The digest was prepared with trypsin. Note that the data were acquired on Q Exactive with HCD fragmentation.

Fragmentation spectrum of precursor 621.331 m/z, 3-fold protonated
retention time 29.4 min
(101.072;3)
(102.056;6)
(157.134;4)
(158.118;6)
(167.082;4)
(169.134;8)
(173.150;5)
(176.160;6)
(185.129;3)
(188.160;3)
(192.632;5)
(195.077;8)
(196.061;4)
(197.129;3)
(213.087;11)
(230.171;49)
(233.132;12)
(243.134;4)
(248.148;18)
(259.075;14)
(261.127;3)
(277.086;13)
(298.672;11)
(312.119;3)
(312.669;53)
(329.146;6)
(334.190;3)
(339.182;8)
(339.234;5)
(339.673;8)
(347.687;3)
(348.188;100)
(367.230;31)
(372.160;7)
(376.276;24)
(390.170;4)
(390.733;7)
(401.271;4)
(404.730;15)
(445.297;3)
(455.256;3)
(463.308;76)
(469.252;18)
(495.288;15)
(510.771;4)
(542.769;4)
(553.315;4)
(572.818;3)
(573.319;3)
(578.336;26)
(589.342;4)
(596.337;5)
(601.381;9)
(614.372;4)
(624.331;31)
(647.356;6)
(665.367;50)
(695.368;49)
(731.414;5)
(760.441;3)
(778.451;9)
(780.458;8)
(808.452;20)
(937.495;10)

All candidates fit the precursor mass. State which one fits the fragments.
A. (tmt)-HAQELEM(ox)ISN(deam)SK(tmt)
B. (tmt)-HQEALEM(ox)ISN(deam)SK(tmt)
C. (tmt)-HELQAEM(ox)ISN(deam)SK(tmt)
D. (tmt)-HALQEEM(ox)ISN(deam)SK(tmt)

Result: B, (tmt)-HQEALEM(ox)ISN(deam)SK(tmt).

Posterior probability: 99%
Assignments:
| m/z | ion |
|---|---|
| 348.188 | b4²⁺ |
| 463.308 | y2 |
| 312.669 | b3²⁺ |
| 665.367 | y4 |
| 230.171 | tag ion |
| 695.368 | b4 |
| 367.230 | b1 |
| 624.331 | b3 |
| 578.336 | y3 |
| 376.276 | y1 |
| 808.452 | b5 |
| 248.148 | b2²⁺ |
| 469.252 | b6²⁺ |
| 404.730 | b5²⁺ |
| 495.288 | b2 |
| 259.075 | int(EM(ox)-H2O) |
| 277.086 | int(EM(ox)) |
| 233.132 | int(M(ox)I-CO) |
| 937.495 | b6 |
| 778.451 | y5 |
| 339.673 | b4-NH3²⁺ |
| 339.182 | b4-H2O²⁺ |
| 780.458 | a5 |
| 372.160 | int(LEM(ox)-H2O) |
| 647.356 | y4-H2O |
| 102.056 | immonium E |
| 329.146 | int(QEA) |
| 339.234 | a1 |
| 596.337 | a3 |
| 243.134 | int(LE) |
| 390.170 | int(LEM(ox)) |
| 542.769 | b7²⁺ |
| 157.134 | int(AL-CO) |
| 185.129 | int(AL) |
| 101.072 | immonium Q |
| 261.127 | int(M(ox)I) |
| 445.297 | y2-H2O |
| 760.441 | y5-H2O |